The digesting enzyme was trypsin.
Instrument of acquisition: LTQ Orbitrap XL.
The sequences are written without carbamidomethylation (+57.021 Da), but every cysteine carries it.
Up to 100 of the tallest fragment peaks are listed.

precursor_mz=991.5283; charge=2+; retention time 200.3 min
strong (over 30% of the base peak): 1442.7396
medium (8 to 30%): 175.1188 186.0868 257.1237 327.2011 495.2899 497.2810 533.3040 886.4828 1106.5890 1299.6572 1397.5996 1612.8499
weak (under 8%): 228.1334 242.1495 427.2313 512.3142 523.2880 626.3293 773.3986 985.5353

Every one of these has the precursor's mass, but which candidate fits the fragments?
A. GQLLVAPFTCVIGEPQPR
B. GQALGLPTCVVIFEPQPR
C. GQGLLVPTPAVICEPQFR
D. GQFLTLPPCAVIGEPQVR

Option B, GQALGLPTCVVIFEPQPR. b and y ions matched: 4 for A, 11 for B, 2 for C and 2 for D.

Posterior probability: 99%
Peaks accounted for: [(175.1188, "y1"), (186.0868, "b2"), (242.1495, "int ALG"), (257.1237, "b3"), (427.2313, "b5"), (497.2810, "y4"), (523.2880, "b6-NH3"), (626.3293, "y5"), (773.3986, "y6"), (886.4828, "y7"), (985.5353, "y8"), (1442.7396, "y12"), (1612.8499, "y14")]